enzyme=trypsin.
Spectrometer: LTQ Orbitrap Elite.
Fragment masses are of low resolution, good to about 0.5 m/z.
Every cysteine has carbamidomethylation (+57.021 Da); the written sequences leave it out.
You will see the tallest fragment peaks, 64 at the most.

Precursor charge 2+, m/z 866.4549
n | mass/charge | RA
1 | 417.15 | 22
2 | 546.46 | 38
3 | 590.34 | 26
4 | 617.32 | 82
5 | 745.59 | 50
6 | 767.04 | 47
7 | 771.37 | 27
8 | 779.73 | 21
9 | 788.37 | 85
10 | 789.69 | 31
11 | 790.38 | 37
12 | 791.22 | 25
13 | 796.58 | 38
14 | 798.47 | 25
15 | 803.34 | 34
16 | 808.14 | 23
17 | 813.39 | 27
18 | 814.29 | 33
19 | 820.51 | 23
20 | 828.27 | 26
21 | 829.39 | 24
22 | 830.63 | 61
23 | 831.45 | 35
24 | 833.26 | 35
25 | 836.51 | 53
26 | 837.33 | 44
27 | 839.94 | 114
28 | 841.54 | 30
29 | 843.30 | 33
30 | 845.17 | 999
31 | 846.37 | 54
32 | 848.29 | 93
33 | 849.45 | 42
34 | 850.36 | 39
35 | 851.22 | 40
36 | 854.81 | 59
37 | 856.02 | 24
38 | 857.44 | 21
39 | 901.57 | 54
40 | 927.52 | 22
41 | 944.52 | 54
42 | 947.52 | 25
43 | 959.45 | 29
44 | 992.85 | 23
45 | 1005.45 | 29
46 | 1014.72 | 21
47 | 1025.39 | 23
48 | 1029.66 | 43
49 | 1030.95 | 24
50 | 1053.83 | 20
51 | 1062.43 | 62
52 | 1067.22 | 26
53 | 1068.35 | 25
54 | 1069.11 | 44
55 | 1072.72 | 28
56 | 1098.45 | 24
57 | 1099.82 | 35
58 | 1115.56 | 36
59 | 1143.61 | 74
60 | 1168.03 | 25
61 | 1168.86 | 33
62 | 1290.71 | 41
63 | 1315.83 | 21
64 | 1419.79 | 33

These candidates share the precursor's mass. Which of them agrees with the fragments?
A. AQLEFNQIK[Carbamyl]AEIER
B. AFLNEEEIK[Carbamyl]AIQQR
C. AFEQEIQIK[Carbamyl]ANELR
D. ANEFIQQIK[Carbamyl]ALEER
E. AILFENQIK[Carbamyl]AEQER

It's A: AQLEFNQIK[Carbamyl]AEIER.

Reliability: good, 90%
Marked peaks: 546.46 -> y4 | 617.32 -> y5 | 788.37 -> y6 | 813.39 -> b7-H2O | 901.57 -> y7 | 927.52 -> b8-NH3 | 944.52 -> b8 | 1029.66 -> y8 | 1115.56 -> b9 | 1143.61 -> y9 | 1290.71 -> y10 | 1315.83 -> b11 | 1419.79 -> y11